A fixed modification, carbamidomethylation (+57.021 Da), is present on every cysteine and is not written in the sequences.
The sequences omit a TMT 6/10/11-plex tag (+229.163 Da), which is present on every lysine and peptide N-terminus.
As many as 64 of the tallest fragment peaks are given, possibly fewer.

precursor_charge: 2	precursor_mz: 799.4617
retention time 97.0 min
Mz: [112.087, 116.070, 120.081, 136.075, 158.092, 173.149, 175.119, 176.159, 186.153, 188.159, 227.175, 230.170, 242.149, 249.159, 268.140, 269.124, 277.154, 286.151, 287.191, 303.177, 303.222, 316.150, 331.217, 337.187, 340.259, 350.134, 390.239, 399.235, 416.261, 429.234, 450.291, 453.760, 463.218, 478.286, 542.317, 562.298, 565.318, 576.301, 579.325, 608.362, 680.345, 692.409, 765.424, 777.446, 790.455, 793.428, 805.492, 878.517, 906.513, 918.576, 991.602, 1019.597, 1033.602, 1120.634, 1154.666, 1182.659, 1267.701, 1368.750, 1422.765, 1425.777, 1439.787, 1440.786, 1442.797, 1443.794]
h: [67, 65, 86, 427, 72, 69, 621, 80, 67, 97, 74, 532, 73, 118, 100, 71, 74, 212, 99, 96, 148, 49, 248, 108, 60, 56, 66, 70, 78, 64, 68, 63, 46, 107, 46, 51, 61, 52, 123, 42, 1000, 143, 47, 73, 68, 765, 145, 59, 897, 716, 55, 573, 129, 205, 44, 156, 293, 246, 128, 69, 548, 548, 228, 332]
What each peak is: [(112.087, "R-NH3 immonium"), (120.081, "F immonium"), (136.075, "Y immonium"), (158.092, "y1-NH3"), (175.119, "y1"), (227.175, "internal IL"), (230.170, "intact tag"), (242.149, "internal IQ"), (249.159, "internal LY-CO"), (277.154, "internal LY"), (286.151, "y2-NH3"), (303.177, "y2"), (303.222, "a1"), (316.150, "internal SDI"), (331.217, "b1"), (340.259, "internal ILL"), (350.134, "internal FSD"), (390.239, "internal LLY"), (399.235, "y3-NH3"), (416.261, "y3"), (429.234, "internal SDIL"), (450.291, "a2"), (463.218, "internal FSDI"), (478.286, "b2"), (562.298, "y4-NH3"), (565.318, "b3"), (579.325, "y4"), (680.345, "b4"), (692.409, "y5"), (790.455, "prec-H2O^2"), (793.428, "b5"), (805.492, "y6"), (878.517, "a6"), (906.513, "b6"), (918.576, "y7"), (991.602, "a7"), (1019.597, "b7"), (1033.602, "y8"), (1120.634, "y9"), (1154.666, "a8"), (1182.659, "b8"), (1267.701, "y10")]
Peptide candidates:
#1 TFSDILLYIQR (99%)
Mods: only the fixed ones | Chemical formula: C72[13C]4H121N16[15N]O20 | Calculated mass: 1596.9078 Da | Backbone bonds with an ion: 10 of 10 | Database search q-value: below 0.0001 | Protein match: Eukaryotic translation initiation factor 3 subunit L (eIF3l, Q9VTU4) | Position in protein: 306-316 | Precursor neutral mass: 1596.909 Da

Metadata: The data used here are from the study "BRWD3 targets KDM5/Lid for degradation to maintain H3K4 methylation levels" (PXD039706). Sample origin: Drosophila melanogaster. Sample conditions: material: embryos; time: 18-24 h after egg laying; extract: anti-HA immunoprecipitation; mixed conditions: BRWD3-HA IP and Oregon-R control IP, 3 replicates each. The protease here was trypsin. Instrument used: Orbitrap Fusion. Fragmentation used: HCD.